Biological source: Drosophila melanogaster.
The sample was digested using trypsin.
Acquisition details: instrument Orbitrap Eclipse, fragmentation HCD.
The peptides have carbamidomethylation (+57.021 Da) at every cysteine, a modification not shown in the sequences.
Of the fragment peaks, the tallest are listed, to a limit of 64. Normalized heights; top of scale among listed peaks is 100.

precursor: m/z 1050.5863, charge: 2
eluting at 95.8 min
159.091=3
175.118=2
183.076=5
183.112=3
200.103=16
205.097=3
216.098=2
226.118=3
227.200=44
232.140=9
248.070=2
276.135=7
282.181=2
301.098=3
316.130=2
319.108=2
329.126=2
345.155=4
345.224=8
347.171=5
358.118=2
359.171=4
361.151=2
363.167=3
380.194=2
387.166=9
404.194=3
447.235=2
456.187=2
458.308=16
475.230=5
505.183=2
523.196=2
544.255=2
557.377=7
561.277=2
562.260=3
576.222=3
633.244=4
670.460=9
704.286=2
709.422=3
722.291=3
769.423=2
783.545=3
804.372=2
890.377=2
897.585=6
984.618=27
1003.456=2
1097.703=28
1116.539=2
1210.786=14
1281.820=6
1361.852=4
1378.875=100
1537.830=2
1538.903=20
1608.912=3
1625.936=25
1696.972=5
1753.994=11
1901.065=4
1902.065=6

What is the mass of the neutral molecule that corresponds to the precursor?
Result 2099.158 Da; calc: (m/z − 1.00728) × 2.

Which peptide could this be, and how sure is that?
1. AQFGASCPALLSNILVLLGR - very high

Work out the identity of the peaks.
1378.875: y13
1097.703: y10
984.618: y9
1625.936: y15
1538.903: y14
200.103: b2
458.308: y4
1210.786: y11
1753.994: y17
670.460: y6
232.140: y2
387.166: b4-NH3
345.224: y3
276.135: QF internal
557.377: y5
1281.820: y12
897.585: y8
1902.065: y18 M+1
183.076: b2-NH3
347.171: b3
475.230: b5
1696.972: y16
1901.065: y18
1361.852: y13-NH3
205.097: FG internal
562.260: b6
722.291: b7
404.194: b4
1608.912: y15-NH3
783.545: y7
301.098: ASC-H2O internal
363.167: FGAS internal
282.181: PAL internal
544.255: b6-H2O
175.118: y1
704.286: b7-H2O
319.108: ASC internal
248.070: SC internal
1003.456: b10
447.235: a5
890.377: b9
216.098: GAS internal
329.126: CPA internal
1116.539: b11

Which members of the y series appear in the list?
y1, y2, y3, y4, y5, y6, y7, y8, y9, y10, y11, y12, y13, y14, y15, y16, y17 and y18.

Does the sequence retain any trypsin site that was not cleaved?
Missed cleavages: none.

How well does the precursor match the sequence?
The calculated m/z equals 1050.5853; accordingly, the error equals +0.9 ppm.